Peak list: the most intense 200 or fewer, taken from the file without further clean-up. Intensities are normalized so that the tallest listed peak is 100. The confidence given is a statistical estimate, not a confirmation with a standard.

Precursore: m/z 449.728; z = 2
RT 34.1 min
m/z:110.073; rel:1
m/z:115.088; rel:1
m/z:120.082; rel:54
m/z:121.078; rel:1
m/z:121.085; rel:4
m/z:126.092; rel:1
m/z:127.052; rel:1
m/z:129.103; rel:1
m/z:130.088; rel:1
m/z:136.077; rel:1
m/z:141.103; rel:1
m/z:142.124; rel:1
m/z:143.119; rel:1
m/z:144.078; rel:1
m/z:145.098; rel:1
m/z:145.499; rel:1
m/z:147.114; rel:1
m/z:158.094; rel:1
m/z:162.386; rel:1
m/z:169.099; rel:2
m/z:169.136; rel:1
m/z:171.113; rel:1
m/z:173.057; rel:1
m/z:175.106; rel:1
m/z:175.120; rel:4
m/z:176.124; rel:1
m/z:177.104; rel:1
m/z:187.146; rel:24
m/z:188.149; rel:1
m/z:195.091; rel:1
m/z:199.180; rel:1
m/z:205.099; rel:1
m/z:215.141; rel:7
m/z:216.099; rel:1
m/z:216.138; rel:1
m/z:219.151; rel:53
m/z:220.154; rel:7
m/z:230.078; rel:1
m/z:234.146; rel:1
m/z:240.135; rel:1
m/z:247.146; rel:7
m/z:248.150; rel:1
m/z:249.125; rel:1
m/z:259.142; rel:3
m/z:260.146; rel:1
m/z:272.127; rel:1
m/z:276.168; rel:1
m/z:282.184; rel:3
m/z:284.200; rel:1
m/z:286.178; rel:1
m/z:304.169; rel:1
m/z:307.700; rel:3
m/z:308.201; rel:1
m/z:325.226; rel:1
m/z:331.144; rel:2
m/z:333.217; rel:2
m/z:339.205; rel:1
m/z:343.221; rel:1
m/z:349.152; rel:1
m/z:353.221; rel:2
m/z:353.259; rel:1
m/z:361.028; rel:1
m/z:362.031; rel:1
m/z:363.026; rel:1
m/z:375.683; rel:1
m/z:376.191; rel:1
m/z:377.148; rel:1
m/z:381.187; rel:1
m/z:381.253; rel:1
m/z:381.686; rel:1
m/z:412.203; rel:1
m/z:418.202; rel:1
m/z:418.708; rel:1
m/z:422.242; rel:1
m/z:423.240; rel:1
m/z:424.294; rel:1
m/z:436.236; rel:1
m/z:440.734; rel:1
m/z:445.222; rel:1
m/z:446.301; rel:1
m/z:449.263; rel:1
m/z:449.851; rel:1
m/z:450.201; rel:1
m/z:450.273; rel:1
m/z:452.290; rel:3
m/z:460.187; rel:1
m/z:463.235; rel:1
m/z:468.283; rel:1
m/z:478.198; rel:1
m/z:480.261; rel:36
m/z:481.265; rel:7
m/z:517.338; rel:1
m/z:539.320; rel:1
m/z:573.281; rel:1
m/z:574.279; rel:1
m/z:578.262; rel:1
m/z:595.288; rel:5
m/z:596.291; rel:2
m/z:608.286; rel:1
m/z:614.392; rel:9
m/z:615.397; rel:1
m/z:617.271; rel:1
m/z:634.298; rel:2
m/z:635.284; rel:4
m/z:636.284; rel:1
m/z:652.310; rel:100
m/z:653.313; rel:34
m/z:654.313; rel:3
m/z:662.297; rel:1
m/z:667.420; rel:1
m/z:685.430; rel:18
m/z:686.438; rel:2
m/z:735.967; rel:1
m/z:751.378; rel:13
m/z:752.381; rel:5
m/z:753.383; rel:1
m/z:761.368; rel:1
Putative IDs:
1. FVGDGFTR | high
PTMs: none
Calculated monoisotopic mass: 897.4345 Da
Intensity explained: 76%
Protein: Ribosome biogenesis protein NSA2 homolog (NSA2, O95478)
Position in protein: 155-162
Species: Homo sapiens
Order taken from the database: none
Peak annotations:
y1	175.120
y2	276.168
y3	423.240
y4	480.261
y5	595.288
y6	652.310
y7	751.378
y7²⁺	376.191
b2	247.146
b3	304.169
y1-NH3	158.094
y2-NH3	259.142
y4-NH3	463.235
y5-NH3	578.262
y6-H2O	634.298
y6-NH3	635.284
a2	219.151
internal GD	173.057
internal GF-CO	177.104
internal GF	205.099
internal GDG	230.078
internal FT	249.125
internal VGD	272.127
internal GDGF	377.148
imm(F)	120.082
imm(F) M+1	121.085
y1 M+1	176.124
a2 M+1	220.154
b2 M+1	248.150
y2-NH3 M+1	260.146
y4 M+1	481.265
y5 M+1	596.291
y6-NH3 M+1	636.284
y6 M+1	653.313
y6 M+2	654.313
y7 M+1	752.381
y7 M+2	753.383

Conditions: Sample origin: Homo sapiens. Precursors were fragmented using HCD.